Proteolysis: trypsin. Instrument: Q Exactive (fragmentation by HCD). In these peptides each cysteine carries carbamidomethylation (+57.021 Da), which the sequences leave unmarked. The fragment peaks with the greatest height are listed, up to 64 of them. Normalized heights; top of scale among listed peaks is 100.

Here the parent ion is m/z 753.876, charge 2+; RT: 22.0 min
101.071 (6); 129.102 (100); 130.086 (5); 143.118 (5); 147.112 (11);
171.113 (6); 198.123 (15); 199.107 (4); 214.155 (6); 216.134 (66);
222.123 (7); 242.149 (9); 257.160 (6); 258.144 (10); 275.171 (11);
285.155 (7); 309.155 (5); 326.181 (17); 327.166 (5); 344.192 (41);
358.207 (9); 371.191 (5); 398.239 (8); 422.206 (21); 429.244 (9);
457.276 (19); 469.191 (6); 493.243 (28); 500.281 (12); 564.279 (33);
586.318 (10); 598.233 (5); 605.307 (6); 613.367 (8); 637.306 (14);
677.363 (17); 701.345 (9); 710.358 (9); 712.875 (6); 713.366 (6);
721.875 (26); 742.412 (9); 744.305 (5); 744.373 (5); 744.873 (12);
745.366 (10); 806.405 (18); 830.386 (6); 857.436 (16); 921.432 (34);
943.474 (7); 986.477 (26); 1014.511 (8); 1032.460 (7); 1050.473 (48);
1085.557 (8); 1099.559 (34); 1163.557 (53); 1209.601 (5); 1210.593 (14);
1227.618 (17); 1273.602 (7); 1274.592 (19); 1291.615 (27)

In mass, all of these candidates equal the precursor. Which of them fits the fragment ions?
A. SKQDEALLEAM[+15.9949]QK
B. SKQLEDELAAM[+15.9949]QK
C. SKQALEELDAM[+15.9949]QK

B
Per candidate, the matched b and y ions number 11 for A, 20 for B and 11 for C.

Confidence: secure
Ions assigned:
| m/z | ion |
|---|---|
| 101.07 | Q immonium |
| 129.10 | y1-H2O |
| 130.09 | y1-NH3 |
| 147.11 | y1 |
| 198.12 | b2-H2O |
| 199.11 | b2-NH3 |
| 214.16 | int(QL-CO) |
| 216.13 | b2 |
| 242.15 | int(QL) |
| 257.16 | y2-H2O |
| 258.14 | y2-NH3 |
| 275.17 | y2 |
| 326.18 | b3-H2O |
| 327.17 | b3-NH3 |
| 344.19 | b3 |
| 358.21 | y3-CH4SO |
| 371.19 | int(QLE) |
| 422.21 | y3 |
| 429.24 | y4-CH4SO |
| 457.28 | b4 |
| 493.24 | y4 |
| 500.28 | y5-CH4SO |
| 564.28 | y5 |
| 586.32 | b5 |
| 613.37 | y6-CH4SO |
| 637.31 | y11-H2O(2+) |
| 677.36 | y6 |
| 701.35 | b6 |
| 710.36 | y12(2+) |
| 721.88 | precursor-CH4SO(2+) |
| 742.41 | y7-CH4SO |
| 744.87 | precursor-H2O(2+) |
| 745.37 | precursor-NH3(2+) |
| 806.41 | y7 |
| 830.39 | b7 |
| 857.44 | y8-CH4SO |
| 921.43 | y8 |
| 943.47 | b8 |
| 986.48 | y9-CH4SO |
| 1014.51 | b9 |
| 1032.46 | y9-H2O |
| 1050.47 | y9 |
| 1099.56 | y10-CH4SO |
| 1163.56 | y10 |
| 1227.62 | y11-CH4SO |
| 1273.60 | y11-H2O |
| 1274.59 | y11-NH3 |
| 1291.62 | y11 |